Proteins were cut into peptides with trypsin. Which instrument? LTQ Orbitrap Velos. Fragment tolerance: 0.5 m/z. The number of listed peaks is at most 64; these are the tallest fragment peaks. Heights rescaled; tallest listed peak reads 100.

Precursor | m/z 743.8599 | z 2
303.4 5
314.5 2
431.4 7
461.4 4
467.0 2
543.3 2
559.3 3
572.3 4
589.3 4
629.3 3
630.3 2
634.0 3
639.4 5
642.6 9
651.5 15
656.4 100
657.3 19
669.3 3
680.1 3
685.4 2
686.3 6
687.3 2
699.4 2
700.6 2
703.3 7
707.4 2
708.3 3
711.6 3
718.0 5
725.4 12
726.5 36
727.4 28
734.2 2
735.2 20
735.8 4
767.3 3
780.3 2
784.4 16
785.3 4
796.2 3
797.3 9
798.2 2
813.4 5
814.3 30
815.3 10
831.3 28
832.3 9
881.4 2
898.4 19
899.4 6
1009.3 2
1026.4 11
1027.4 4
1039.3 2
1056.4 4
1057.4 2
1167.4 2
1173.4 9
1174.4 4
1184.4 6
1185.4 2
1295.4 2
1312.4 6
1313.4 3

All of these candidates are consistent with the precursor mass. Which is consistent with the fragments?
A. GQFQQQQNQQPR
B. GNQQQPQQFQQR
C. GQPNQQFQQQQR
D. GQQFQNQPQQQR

(D)
The number of matched b and y ions is 7 for A, 5 for B, 8 for C and 17 for D.

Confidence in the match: firm
Labelled peaks:
656.4	y5
814.3	b7-NH3
831.3	b7
657.3	y5 isotope
898.4	y7
784.4	y6
651.5	y10 2+
1026.4	y8
815.3	b7-NH3 isotope
1173.4	y9
832.3	b7 isotope
703.3	b6
899.4	y7 isotope
1184.4	b10
686.3	b6-NH3
1312.4	b11
639.4	y5-NH3
813.4	b7-H2O
589.3	b5
1056.4	b9
1174.4	y9 isotope
785.3	y6 isotope
572.3	b5-NH3
1027.4	y8 isotope
1313.4	b11 isotope
559.3	y4
767.3	y6-NH3
1057.4	b9 isotope
1167.4	b10-NH3
1185.4	b10 isotope
687.3	b6-NH3 isotope
1295.4	b11-NH3